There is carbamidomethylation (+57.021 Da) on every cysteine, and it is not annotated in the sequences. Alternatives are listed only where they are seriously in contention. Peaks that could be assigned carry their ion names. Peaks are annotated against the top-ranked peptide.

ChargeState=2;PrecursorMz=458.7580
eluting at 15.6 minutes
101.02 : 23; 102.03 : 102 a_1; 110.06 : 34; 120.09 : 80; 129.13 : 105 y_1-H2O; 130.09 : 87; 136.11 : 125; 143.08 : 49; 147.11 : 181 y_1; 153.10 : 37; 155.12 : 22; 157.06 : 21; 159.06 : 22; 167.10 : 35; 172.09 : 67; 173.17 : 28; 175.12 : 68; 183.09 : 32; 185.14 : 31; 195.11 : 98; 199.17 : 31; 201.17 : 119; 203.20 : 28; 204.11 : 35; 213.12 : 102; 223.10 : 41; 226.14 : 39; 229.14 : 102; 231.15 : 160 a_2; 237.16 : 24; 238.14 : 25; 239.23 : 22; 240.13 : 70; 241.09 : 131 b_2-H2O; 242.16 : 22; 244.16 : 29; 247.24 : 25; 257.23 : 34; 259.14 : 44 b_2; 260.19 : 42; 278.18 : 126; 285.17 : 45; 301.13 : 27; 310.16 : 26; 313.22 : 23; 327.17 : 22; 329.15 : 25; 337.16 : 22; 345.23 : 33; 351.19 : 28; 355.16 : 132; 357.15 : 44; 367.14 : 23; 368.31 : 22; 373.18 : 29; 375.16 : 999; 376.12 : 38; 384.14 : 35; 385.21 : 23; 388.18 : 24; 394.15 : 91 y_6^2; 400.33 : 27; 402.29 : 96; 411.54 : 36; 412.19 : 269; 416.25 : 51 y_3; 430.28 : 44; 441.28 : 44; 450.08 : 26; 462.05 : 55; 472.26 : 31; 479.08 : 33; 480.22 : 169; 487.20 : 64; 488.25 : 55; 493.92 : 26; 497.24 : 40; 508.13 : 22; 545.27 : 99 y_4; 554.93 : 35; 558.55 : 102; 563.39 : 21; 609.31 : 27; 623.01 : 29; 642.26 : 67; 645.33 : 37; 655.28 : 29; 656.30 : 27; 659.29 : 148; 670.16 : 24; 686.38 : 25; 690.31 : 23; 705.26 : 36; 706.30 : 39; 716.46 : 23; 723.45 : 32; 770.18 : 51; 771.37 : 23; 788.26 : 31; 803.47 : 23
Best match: EELERLK
Match confidence: long shot
Alternatives: EAASQGLLK (long shot); EAQSQLIK (long shot)
More than one sequence is compatible with the scan.
Observed mass: 915.501 Da

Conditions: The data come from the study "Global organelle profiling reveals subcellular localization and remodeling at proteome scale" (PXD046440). Organisms in this study: Homo sapiens and Human coronavirus OC43. The study maps the subcellular location of human proteins by immuno-capture of organelles and subcellular structures from HEK293 cells carrying CRISPR-introduced endogenous tags, followed by mass spectrometry. It also profiles how protein localization changes after infection with coronavirus OC43. A centrifugation-based nuclear/organelle/cytosol fractionation complements the immunoprecipitations. Proteins were proteolysed with trypsin. Acquisition: HCD on Orbitrap Fusion Lumos. The fragment scans are low resolution (about ±0.5 m/z).